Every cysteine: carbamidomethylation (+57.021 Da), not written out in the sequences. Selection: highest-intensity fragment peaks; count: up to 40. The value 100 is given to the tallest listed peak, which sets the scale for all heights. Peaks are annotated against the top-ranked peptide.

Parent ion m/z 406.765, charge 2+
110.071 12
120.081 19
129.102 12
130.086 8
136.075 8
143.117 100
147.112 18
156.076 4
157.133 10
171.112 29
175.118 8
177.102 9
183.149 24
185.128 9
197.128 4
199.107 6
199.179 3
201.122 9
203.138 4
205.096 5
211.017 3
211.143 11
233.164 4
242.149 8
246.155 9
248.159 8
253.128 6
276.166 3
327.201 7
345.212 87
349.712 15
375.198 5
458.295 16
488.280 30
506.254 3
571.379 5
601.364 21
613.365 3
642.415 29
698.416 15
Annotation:
147.112: y1
248.159: y2
345.212: y3
458.295: y4
571.379: y5
642.415: y6
171.112: b2
242.149: b3
129.102: y1-H2O
130.086: y1-NH3
327.201: y3-H2O
143.117: a2
157.133: internal IA-CO
183.149: internal IP-CO
185.128: internal IA
199.107: internal PT
211.143: internal IP
Call: GIAIIPTK, probability 99%
Mods: none | Formula: C38H69N9O10 | Share of listed intensity explained: 66% | Backbone bonds with an ion: 6 of 7

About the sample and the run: The biological material was derived from Actinia fragacea. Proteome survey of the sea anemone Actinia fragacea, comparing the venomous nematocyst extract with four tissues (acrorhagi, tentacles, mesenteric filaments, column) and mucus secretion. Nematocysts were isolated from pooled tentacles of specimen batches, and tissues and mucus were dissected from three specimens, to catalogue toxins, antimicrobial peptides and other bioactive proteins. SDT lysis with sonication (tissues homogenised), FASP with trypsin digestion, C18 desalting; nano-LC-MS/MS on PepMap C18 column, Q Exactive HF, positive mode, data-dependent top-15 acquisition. Experimental condition: extract: SDT buffer protein extract, trypsin digest. enzyme=trypsin. How were the spectra acquired? On Q Exactive HF, using HCD.